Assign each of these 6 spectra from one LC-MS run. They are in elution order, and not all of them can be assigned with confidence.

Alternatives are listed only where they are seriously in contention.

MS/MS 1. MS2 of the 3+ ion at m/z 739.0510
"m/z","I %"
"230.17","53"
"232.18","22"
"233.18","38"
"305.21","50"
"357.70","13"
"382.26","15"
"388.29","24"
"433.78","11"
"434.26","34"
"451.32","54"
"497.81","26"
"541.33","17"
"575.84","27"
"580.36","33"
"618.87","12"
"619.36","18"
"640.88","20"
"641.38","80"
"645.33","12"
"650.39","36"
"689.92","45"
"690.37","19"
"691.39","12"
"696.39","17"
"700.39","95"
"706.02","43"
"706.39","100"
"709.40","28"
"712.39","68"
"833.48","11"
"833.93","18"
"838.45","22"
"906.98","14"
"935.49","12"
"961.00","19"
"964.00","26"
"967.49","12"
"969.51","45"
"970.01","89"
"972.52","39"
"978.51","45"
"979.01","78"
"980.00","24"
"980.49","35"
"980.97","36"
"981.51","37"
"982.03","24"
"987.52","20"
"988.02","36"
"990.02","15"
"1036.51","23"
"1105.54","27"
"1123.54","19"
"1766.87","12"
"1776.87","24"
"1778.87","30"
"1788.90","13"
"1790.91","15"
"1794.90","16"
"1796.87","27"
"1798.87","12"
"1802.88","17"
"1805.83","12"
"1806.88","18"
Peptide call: (tmtpro)-EK(tmtpro)QSS(ph)EEEEK(tmtpro) 98%
Intensity explained: 25%
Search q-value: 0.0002
Order taken from the database: none
Interpreted peaks:
| m/z | ion |
|---|---|
| 305.21 | intact tag |
| 433.78 | b2++ |
| 434.26 | b1+ |
| 451.32 | y1+ |
| 497.81 | b3++ |
| 541.33 | b4++ |
| 575.84 | b5-H3PO4++ |
| 580.36 | y2+ |
| 691.39 | y3-H2O+ |
| 706.39 | precursor-H3PO4+++ |
| 709.40 | y3+ |
| 833.93 | b9-H3PO4++ |
| 838.45 | y4+ |
| 967.49 | y5+ |
| 1036.51 | y6-H3PO4+ |
| 1123.54 | y7-H3PO4+ |

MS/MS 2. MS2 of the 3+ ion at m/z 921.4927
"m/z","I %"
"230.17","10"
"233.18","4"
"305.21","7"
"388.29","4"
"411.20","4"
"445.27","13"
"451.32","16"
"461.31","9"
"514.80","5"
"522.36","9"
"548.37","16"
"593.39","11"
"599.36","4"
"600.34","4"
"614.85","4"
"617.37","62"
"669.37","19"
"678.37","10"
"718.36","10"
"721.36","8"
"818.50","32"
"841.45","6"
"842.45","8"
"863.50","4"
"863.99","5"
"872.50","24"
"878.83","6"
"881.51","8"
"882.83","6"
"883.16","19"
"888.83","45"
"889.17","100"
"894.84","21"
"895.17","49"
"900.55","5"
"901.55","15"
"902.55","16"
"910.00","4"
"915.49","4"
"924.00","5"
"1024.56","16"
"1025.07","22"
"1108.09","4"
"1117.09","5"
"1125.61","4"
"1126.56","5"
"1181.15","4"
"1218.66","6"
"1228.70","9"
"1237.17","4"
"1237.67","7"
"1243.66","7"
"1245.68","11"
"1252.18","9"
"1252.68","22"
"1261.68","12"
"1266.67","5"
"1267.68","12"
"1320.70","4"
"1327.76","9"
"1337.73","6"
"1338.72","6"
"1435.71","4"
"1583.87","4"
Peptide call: (tmtpro)-RSS(ph)PSARPPDVPGQQPQAAK(tmtpro) 90%
Intensity explained: 51%
Order taken from the database: S2-S3, P4-R7, P8-D10, P12-Q15, P16-Q17
Interpreted peaks:
| m/z | ion |
|---|---|
| 305.21 | intact tag |
| 411.20 | internal PGQQ |
| 451.32 | y1+ |
| 461.31 | b1+ |
| 514.80 | b7-H3PO4++ |
| 522.36 | y2+ |
| 593.39 | y3+ |
| 614.85 | y9++ |
| 617.37 | b3-H3PO4+ |
| 669.37 | b10-H3PO4++ |
| 718.36 | b10++ |
| 818.50 | y5+ |
| 888.83 | precursor-H3PO4+++ |
| 889.17 | precursor-H3PO4+++ isotope |
| 915.49 | precursor-H2O+++ |
| 924.00 | b15-H3PO4++ |
| 1024.56 | y17++ |
| 1025.07 | y17++ isotope |
| 1126.56 | b7+ |
| 1228.70 | y9+ |
| 1327.76 | y10+ |
| 1337.73 | b10-H3PO4+ |
| 1435.71 | b10+ |

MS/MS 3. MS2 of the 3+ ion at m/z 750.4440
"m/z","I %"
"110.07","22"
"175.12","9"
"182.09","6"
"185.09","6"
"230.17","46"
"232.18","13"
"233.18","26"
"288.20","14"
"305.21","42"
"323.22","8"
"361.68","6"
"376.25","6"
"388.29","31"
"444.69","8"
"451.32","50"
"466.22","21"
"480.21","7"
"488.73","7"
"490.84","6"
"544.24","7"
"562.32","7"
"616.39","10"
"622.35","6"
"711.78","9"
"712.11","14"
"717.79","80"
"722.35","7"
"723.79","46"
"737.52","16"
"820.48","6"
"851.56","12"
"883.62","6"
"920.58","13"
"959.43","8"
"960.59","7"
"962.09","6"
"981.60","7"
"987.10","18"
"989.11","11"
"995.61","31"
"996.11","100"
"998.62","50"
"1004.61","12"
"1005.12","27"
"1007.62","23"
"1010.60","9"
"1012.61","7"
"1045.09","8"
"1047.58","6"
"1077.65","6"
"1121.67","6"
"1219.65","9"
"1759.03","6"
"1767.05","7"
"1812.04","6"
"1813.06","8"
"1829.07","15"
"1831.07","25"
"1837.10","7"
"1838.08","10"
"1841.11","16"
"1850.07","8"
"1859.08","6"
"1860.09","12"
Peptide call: (tmtpro)-K(tmtpro)NS(ph)SNFK(tmtpro)K(tmtpro) 90%; (tmtpro)-K(tmtpro)NSS(ph)NFK(tmtpro)K(tmtpro) 5%
Intensity explained: 24%
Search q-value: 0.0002
Order taken from the database: S4-F6
Interpreted peaks (first sequence):
| m/z | ion |
|---|---|
| 305.21 | intact tag |
| 451.32 | y1+ |
| 616.39 | y5++ |
| 717.79 | precursor-H3PO4+++ |
| 737.52 | b1+ |
| 851.56 | b2+ |
| 883.62 | y2+ |
| 920.58 | b3-H3PO4+ |
| 1007.62 | b4-H3PO4+ |

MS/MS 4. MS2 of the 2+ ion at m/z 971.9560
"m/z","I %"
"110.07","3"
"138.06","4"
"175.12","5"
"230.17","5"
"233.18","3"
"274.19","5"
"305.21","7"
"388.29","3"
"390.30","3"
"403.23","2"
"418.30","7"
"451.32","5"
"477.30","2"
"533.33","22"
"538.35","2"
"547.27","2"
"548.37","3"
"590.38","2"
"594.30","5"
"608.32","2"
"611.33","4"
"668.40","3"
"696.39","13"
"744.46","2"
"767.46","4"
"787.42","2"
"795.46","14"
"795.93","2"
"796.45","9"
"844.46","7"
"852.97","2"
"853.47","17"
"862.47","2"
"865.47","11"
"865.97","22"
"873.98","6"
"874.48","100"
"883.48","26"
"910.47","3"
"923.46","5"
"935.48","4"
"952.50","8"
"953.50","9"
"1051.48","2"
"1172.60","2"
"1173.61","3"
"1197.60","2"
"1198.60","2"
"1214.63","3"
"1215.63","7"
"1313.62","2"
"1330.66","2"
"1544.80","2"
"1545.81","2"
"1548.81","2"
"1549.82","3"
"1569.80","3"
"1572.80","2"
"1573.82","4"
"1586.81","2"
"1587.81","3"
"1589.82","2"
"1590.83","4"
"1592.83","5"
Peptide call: (tmtpro)-LDYVPS(ph)SAS(ph)REVR 40%; (tmtpro)-LDYVPS(ph)S(ph)ASREVR 30%; (tmtpro)-LDYVPSS(ph)AS(ph)REVR 25%
Interpreted peaks (first sequence):
| m/z | ion |
|---|---|
| 175.12 | y1+ |
| 274.19 | y2+ |
| 305.21 | intact tag |
| 390.30 | a1+ |
| 403.23 | y3+ |
| 418.30 | b1+ |
| 533.33 | b2+ |
| 668.40 | a3+ |
| 696.39 | b3+ |
| 767.46 | a4+ |
| 795.46 | b4+ |

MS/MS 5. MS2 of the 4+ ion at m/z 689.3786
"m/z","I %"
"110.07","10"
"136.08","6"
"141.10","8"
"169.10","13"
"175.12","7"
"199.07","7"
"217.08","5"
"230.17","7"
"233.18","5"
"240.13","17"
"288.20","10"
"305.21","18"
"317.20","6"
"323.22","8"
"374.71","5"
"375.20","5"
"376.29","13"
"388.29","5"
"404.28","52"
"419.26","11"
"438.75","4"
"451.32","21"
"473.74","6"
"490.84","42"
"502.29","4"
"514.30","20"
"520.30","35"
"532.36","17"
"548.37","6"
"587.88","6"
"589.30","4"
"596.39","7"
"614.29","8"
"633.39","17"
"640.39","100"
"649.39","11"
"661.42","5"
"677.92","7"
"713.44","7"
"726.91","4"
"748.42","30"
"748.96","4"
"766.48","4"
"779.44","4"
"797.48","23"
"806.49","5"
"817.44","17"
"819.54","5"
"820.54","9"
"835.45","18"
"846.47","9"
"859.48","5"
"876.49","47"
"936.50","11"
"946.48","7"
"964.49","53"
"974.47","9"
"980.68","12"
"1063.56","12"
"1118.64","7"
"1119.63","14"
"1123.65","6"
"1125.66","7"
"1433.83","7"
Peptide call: (tmtpro)-NTLDSEVPAAYQT(ph)PK(tmtpro)K(tmtpro) 99%
Intensity explained: 52%
Order taken from the database: P8-A10, Y11-T13, P14-K15
Interpreted peaks:
| m/z | ion |
|---|---|
| 136.08 | immonium Y |
| 141.10 | internal PA-CO |
| 169.10 | internal PA |
| 199.07 | internal SE-H2O |
| 217.08 | internal SE |
| 240.13 | internal PAA |
| 305.21 | intact tag |
| 419.26 | b1+ |
| 451.32 | y1+ |
| 490.84 | y3++ |
| 502.29 | b2-H2O+ |
| 520.30 | b2+ |
| 532.36 | y4-H3PO4++ |
| 596.39 | y5-H3PO4++ |
| 633.39 | b3+ |
| 677.92 | y6-H3PO4++ |
| 713.44 | y7-H3PO4++ |
| 726.91 | y6++ |
| 748.42 | b4+ |
| 748.96 | y8-H3PO4++ |
| 797.48 | y9-H3PO4++ |
| 817.44 | b5-H2O+ |
| 835.45 | b5+ |
| 846.47 | y9++ |
| 936.50 | a6+ |
| 946.48 | b6-H2O+ |
| 964.49 | b6+ |
| 980.68 | y3+ |
| 1063.56 | b7+ |
| 1119.63 | y15-H3PO4++ |

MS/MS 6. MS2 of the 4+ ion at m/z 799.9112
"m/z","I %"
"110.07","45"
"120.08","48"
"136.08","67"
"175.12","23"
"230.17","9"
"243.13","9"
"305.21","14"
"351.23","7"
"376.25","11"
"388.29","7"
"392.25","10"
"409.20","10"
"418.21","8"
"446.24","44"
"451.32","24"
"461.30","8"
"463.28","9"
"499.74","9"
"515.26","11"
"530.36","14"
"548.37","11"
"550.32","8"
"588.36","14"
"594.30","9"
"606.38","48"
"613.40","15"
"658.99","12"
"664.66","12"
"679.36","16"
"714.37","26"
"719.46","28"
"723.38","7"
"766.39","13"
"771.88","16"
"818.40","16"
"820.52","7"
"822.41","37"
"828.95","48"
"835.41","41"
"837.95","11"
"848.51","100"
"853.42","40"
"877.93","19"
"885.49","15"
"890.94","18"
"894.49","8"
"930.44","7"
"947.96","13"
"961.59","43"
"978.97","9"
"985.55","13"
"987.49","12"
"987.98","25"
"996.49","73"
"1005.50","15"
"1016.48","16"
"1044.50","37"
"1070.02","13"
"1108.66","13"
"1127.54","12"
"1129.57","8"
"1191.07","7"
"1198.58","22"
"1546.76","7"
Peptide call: (tmtpro)-ASSESSYLSILPK(tmtpro)T(ph)PEGISEEQR 99%
Intensity explained: 34%
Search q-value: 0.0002
Order taken from the database: S9-L11, P12-T14, P15-E16, G17-Q22
Interpreted peaks:
| m/z | ion |
|---|---|
| 136.08 | immonium Y |
| 175.12 | y1+ |
| 305.21 | intact tag |
| 376.25 | b1+ |
| 463.28 | b2+ |
| 550.32 | b3+ |
| 679.36 | b4+ |
| 766.39 | b5+ |
| 818.40 | y7+ |
| 828.95 | y12-H3PO4++ |
| 835.41 | b6-H2O+ |
| 853.42 | b6+ |
| 877.93 | y12++ |
| 885.49 | y13-H3PO4++ |
| 985.55 | y15-H3PO4++ |
| 1016.48 | b7+ |
| 1044.50 | y9+ |
| 1127.54 | y10-H3PO4+ |
| 1129.57 | b8+ |
| 1198.58 | b9-H2O+ |

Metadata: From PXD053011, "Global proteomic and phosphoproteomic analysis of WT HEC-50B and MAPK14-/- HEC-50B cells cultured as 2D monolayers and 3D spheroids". The specimen is from Homo sapiens. Recorded for this sample: strain: HEC-50B; material: cells; time: 12 days culture; extract: phosphopeptides (Fe-NTA enrichment); mixed conditions: wild type and MAPK14 knockout, 2D monolayer and 3D spheroid; fraction: 4. Digestion enzyme: trypsin. How were the spectra acquired? On Orbitrap Exploris 480, using HCD.